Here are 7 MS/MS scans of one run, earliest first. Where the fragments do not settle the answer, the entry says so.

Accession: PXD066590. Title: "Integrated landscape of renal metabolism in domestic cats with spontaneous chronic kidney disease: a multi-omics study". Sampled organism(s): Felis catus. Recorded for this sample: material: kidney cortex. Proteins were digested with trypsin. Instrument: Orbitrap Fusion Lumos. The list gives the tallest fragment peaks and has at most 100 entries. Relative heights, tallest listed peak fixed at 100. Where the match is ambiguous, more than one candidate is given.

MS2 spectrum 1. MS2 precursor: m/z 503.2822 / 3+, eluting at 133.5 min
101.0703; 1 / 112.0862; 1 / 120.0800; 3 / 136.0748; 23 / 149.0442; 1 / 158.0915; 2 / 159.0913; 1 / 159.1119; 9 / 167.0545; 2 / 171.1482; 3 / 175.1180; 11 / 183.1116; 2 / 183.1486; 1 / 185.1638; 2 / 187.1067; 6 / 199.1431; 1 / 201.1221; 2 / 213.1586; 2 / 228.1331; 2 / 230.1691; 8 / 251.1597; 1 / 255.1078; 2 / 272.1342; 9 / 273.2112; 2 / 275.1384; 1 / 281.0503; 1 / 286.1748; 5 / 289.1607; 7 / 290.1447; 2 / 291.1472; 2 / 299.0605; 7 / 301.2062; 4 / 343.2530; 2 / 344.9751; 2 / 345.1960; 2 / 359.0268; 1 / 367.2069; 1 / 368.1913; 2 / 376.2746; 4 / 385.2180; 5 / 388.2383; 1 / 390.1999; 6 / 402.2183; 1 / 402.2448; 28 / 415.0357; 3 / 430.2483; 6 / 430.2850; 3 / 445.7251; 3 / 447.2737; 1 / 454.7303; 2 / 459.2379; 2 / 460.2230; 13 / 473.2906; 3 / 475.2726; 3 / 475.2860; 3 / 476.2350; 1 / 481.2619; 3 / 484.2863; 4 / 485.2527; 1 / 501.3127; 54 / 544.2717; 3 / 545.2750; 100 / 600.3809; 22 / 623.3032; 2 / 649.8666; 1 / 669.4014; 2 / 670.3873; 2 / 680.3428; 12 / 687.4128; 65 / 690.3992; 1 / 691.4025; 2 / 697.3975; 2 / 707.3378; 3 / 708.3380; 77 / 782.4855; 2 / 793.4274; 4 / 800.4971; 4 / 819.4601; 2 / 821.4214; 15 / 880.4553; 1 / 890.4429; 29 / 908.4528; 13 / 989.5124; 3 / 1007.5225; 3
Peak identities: 175.12 y1 +R, 289.16 y2 +N, 402.24 y3 +L, 501.31 y4 +V, 251.16 y4 2+, 600.38 y5 +V, 687.41 y6 +S, 800.50 y7 +L, 301.21 b1 +(+229.16)-A, 430.25 b2 +E, 545.28 b3 +D, 708.34 b4 +Y, 821.42 b5 +L, 908.45 b6 +S, 1007.52 b7 +V, 158.09 y1-NH3, 272.13 y2-NH3, 385.22 y3-NH3, 484.29 y4-NH3, 669.40 y6-H2O, 670.39 y6-NH3, 782.49 y7-H2O, 890.44 b6-H2O, 989.51 b7-H2O, 273.21 a1, 680.34 a4, 793.43 a5, 880.46 a6, 159.11 int SV-CO, 171.15 int VV-CO, 183.11 int LS-H2O, 185.16 int VL-CO, 187.11 int SV, 199.14 int VV, 201.12 int LS, 213.16 int VL, 228.13 int LN, 286.17 int SVV, 112.09 R-NH3 immonium, 136.07 Y immonium, 230.17 intact tag
ID: (+229.16)-AEDYLSVVLNR
P(correct): 99%
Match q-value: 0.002 | Protein: Albumin (ALB, P49064) | Protein's organism: Felis catus

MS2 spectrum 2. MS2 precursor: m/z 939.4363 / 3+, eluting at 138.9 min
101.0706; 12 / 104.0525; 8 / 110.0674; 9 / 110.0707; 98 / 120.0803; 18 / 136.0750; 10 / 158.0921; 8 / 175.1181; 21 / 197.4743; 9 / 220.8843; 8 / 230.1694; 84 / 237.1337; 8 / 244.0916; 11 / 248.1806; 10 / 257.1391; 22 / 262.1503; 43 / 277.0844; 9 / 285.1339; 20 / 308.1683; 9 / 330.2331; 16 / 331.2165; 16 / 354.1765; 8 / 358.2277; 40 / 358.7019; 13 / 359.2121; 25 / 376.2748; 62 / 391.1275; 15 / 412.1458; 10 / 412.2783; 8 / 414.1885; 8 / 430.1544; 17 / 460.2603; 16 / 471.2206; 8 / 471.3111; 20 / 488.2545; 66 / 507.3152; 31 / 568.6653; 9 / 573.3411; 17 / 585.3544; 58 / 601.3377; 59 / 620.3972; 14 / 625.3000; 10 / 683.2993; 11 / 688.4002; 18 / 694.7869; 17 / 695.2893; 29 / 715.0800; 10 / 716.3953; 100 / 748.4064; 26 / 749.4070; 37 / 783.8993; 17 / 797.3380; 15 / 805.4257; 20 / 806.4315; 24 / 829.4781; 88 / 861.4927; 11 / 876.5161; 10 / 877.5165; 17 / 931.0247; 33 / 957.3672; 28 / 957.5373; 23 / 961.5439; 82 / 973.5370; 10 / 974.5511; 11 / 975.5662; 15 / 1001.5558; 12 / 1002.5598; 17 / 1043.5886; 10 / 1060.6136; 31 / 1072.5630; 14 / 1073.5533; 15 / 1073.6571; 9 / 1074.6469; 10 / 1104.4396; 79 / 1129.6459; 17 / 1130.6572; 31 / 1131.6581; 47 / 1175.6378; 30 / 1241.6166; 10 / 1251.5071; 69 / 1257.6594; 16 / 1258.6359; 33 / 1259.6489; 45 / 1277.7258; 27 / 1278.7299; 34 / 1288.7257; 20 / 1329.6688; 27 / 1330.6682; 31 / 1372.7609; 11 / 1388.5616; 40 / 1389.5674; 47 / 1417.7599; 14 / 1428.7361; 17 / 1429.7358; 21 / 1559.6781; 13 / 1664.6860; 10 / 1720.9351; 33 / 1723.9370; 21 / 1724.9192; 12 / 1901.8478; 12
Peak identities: 175.12 y1 +R, 262.15 y2 +S, 683.30 y5 +YEE, 797.34 y6 +N, 957.37 y7 +C(+57.02), 1104.44 y8 +F, 1251.51 y9 +F, 1388.56 y10 +H, 694.79 y10 2+, 358.23 b1 +(+229.16)-Q, 471.31 b2 +L, 585.35 b3 +N, 716.40 b4 +M, 829.48 b5 +I, 957.54 b6 +Q, 1072.56 b7 +N(+0.98), 1258.64 b9 +AD, 1329.67 b10 +A, 1428.74 b11 +V, 158.09 y1-NH3, 330.23 a1, 688.40 a4, 308.17 int AVH, 430.15 int QN(+0.98)AD, 101.07 Q immonium, 104.05 M immonium, 110.07 H immonium, 120.08 F immonium, 136.08 Y immonium, 230.17 intact tag, 1259.65 b9 13C, 1330.67 b10 13C, 1389.57 y10 13C, 1429.74 b11 13C
ID: (+229.16)-QLNMIQN(+0.98)ADAVHFFC(+57.02)NYEESR
P(correct): 98%
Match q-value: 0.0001 | Protein: 4-aminobutyrate aminotransferase, mitochondrial (ABAT, A0ABI7WPM3) | Protein's organism: Felis catus

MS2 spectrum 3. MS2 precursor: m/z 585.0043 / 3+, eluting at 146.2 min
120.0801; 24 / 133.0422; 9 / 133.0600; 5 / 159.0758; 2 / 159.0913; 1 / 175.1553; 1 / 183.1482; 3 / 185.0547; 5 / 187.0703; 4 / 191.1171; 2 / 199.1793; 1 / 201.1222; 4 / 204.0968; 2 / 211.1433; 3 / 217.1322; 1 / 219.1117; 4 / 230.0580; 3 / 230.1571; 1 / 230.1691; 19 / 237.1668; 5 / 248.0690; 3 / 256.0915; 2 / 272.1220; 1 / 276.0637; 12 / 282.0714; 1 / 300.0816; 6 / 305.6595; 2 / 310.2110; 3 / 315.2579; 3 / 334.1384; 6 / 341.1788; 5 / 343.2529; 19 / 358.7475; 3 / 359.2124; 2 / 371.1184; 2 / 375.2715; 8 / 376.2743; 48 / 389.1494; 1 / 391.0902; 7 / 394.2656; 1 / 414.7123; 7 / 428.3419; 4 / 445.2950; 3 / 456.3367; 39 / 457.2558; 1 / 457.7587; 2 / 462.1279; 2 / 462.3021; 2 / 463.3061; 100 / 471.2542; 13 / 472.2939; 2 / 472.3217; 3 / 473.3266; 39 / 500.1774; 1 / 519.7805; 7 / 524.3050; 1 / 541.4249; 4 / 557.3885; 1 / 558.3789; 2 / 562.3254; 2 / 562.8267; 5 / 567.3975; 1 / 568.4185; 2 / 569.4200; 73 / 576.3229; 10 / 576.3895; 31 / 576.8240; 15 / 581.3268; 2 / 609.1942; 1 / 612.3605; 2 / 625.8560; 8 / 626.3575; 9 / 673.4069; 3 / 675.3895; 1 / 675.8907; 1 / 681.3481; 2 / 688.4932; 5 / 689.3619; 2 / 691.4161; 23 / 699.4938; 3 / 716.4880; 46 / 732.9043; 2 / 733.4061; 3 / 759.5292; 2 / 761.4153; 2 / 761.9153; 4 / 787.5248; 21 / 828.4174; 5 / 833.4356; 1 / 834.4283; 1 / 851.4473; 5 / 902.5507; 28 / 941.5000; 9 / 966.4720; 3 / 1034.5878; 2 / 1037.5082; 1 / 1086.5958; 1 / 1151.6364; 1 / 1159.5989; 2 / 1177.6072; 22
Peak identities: 376.27 y1 +K(+229.16), 463.31 y2 +S, 576.39 y3 +L, 691.42 y4 +D, 851.45 y5 +C(+57.02), 966.47 y6 +D, 1037.51 y7 +A, 343.25 b1 +(+229.16)-L, 456.34 b2 +I, 569.42 b3 +I, 716.49 b4 +F, 787.52 b5 +A, 902.55 b6 +D, 1177.61 b8 +C(+57.02)D, 445.30 y2-H2O, 558.38 y3-H2O, 673.41 y4-H2O, 833.44 y5-H2O, 1159.60 b8-H2O, 315.26 a1, 428.34 a2, 541.42 a3, 688.49 a4, 759.53 a5, 159.08 int AD-CO, 187.07 int AD, 191.12 int FA-CO, 201.12 int LS, 219.11 int FA, 248.07 int DC(+57.02)-CO, 276.06 int DC(+57.02), 334.14 int FAD, 389.15 int C(+57.02)DL, 391.09 int DC(+57.02)D, 462.13 int ADC(+57.02)D, 120.08 F immonium, 133.04 C(cam) immonium, 230.17 intact tag
ID: (+229.16)-LIIFADC(+57.02)DLSK(+229.16)
P(correct): 99%
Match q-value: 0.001 | Protein: 10-formyltetrahydrofolate dehydrogenase (ALDH1L1, A0ABI7XFW3) | Protein's organism: Felis catus

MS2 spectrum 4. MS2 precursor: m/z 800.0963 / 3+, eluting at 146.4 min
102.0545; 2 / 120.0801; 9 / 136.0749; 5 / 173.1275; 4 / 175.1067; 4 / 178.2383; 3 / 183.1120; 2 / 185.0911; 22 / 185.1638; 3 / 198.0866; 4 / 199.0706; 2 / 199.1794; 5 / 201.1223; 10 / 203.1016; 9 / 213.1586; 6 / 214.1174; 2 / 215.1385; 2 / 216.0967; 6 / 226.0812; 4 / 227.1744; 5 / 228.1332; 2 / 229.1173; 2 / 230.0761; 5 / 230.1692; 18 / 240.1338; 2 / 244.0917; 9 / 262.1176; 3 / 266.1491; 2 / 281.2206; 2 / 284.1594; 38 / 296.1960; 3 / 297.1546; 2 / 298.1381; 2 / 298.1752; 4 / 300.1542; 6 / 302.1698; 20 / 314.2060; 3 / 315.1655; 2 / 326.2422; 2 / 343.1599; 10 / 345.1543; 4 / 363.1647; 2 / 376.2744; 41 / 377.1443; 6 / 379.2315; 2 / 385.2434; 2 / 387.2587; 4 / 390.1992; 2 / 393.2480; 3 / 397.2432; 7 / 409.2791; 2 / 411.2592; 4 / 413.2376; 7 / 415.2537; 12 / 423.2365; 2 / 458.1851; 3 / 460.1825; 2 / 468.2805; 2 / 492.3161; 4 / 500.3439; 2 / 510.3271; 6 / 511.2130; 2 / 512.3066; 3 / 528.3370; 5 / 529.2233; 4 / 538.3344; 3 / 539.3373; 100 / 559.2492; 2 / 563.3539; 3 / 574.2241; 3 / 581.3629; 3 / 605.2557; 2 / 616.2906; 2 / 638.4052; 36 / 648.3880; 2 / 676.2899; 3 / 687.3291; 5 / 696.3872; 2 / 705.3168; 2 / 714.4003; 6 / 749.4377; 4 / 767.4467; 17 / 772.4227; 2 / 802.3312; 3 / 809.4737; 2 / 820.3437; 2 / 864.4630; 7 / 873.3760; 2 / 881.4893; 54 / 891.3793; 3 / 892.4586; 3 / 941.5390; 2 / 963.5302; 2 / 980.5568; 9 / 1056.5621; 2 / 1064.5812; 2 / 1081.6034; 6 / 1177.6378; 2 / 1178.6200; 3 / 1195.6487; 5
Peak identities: 376.27 y1 +K(+229.16), 539.34 y2 +Y, 638.41 y3 +V, 767.45 y4 +E, 881.49 y5 +N, 980.56 y6 +V, 1081.60 y7 +T, 1195.65 y8 +N, 203.10 b2 +TT, 302.17 b3 +V, 415.25 b4 +L, 528.34 b5 +L, 714.40 b7 +AD, 1056.56 b10 +IND, 749.44 y4-H2O, 864.46 y5-NH3, 963.53 y6-NH3, 1064.58 y7-NH3, 1177.64 y8-H2O, 1178.62 y8-NH3, 185.09 b2-H2O, 284.16 b3-H2O, 397.24 b4-H2O, 510.33 b5-H2O, 581.36 b6-H2O, 696.39 b7-H2O, 809.47 b8-H2O, 175.11 a2, 387.26 a4, 500.34 a5, 173.13 int TV-CO, 183.11 int TV-H2O, 185.16 int VL-CO, 198.09 int NT-H2O, 199.18 int LL-CO, 201.12 int TV, 213.16 int VL, 214.12 int VN, 216.10 int NT, 226.08 int NE-H2O, 227.17 int LL, 228.13 int IN, 229.12 int DI, 230.08 int ND, 244.09 int NE, 262.12 int FN, 296.20 int TVL-H2O, 297.15 int NTV-H2O, 300.15 int LAD, 314.21 int TVL, 315.17 int NTV, 326.24 int VLL, 343.16 int DIN, 345.15 int FNT-H2O, 363.16 int FNT, 377.14 int NDF, 413.24 int LLAD, 458.19 int DIND, 102.05 E immonium, 120.08 F immonium, 136.07 Y immonium, 230.17 intact tag
ID: TTVLLADINDFNTVNEVYK(+229.16)
P(correct): 99%
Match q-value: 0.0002 | Protein: 2-iminobutanoate/2-iminopropanoate deaminase (A0ABI7YKF6) | Protein's organism: Felis catus

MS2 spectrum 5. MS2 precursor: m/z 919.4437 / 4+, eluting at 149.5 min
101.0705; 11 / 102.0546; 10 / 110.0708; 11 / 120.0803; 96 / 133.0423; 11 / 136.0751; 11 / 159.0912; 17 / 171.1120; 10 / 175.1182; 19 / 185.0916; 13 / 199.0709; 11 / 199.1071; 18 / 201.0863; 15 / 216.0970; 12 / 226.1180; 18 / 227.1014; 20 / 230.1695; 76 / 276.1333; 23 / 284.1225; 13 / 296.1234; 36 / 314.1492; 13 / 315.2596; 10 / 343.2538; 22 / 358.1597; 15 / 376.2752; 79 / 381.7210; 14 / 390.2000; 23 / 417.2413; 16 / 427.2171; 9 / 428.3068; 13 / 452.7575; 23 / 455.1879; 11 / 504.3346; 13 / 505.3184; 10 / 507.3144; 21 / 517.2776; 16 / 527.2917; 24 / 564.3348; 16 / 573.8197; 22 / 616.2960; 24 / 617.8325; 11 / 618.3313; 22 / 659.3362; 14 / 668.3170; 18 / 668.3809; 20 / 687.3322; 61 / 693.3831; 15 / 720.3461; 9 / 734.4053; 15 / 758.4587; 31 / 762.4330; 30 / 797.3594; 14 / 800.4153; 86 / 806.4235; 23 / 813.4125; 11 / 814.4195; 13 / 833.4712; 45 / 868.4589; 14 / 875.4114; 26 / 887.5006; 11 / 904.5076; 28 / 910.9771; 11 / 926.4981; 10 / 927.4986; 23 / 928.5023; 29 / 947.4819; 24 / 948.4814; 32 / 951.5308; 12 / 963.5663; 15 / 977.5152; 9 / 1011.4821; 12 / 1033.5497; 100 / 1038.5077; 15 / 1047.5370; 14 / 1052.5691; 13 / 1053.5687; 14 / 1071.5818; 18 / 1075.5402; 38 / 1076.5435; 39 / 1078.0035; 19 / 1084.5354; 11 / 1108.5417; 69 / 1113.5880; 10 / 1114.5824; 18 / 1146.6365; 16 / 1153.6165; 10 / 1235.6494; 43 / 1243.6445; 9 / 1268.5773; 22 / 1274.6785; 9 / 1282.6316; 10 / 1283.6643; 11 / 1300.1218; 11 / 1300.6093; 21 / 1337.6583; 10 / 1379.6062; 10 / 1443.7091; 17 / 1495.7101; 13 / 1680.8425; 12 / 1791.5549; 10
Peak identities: 175.12 y1 +R, 668.32 y5, 797.36 y6 +E, 1011.48 y8 +TL, 1108.54 y9 +P, 1268.58 y10 +C(+57.02), 428.31 b2 +(+229.16)-VV, 762.43 b6, 833.47 b7 +A, 904.51 b8 +A, 1033.55 b9 +E, 1146.64 b10 +I, 1379.61 y11-NH3, 101.07 Q immonium, 102.05 E immonium, 133.04 C(cam) immonium, 136.08 Y immonium, 230.17 intact tag
ID: (+229.16)-VVYGGGAAEISC(+57.02)ALAVSQEADQC(+57.02)PTLEQYAMR at M+1
P(correct): 90%
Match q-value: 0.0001

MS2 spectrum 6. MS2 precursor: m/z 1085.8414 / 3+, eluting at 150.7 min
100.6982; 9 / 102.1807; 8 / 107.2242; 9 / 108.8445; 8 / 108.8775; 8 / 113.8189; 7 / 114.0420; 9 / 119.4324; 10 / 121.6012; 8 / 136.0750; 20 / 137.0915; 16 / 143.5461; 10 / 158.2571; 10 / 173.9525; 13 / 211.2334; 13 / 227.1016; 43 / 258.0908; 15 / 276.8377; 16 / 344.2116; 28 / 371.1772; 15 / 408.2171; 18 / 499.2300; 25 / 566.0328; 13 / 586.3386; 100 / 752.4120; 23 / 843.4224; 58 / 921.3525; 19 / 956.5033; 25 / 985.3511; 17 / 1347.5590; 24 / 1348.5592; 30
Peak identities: 985.35 y8, 344.21 b1 +(+229.16)-N, 586.34 b3 +LE, 843.42 b5 +PC(+57.02), 956.50 b6 +L, 921.35 y8-CH4SO, 1347.56 y12-CH4SO, 499.23 int PC(+57.02)LQ, 136.08 Y immonium, 1348.56 y12-CH4SO 13C
ID: (+229.16)-NLEPC(+57.02)LQIYAPEVSPDTIMEC(+57.02)AM(+15.99)GDR at M+1
P(correct): 35%
Could also be: (+229.16)-NLEPC(+57.02)LQIYAPEVSPDTIM(+15.99)EC(+57.02)AMGDR at M+1 (confidence 20%)
The peaks do not settle the modification site.

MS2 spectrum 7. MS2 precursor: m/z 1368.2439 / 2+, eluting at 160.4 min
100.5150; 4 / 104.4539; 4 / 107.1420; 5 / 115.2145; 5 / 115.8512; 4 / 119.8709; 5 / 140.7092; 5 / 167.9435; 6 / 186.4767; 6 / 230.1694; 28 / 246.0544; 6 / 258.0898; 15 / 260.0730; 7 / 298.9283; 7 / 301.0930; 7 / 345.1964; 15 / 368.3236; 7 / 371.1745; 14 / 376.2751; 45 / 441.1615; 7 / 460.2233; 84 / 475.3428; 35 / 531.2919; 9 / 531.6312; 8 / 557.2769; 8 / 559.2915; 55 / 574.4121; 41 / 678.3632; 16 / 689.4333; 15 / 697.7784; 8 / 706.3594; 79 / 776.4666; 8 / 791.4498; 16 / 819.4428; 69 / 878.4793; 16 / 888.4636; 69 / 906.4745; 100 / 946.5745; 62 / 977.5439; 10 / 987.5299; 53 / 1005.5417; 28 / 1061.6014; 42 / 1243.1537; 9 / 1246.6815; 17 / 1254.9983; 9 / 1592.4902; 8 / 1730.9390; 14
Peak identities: 376.28 y1 +K(+229.16), 475.34 y2 +V, 574.41 y3 +V, 689.43 y4 +D, 776.47 y5 +S, 946.57 y7 +GI, 1061.60 y8 +N(+0.98), 1246.68 y10 +GQ, 345.20 b1 +(+229.16)-D, 460.22 b2 +D, 559.29 b3 +V, 706.36 b4 +F, 819.44 b5 +L, 906.47 b6 +S, 1005.54 b7 +V, 888.46 b6-H2O, 987.53 b7-H2O, 531.29 a3, 678.36 a4, 791.45 a5, 878.48 a6, 977.54 a7, 258.09 int PC(+57.02), 371.17 int PC(+57.02)I, 230.17 intact tag
ID: (+229.16)-DDVFLSVPC(+57.02)ILGQN(+0.98)GISDVVK(+229.16) at M+1
P(correct): 90%
Protein: L-lactate dehydrogenase (LDHA, A0ABI7YCM0) | Protein's organism: Felis catus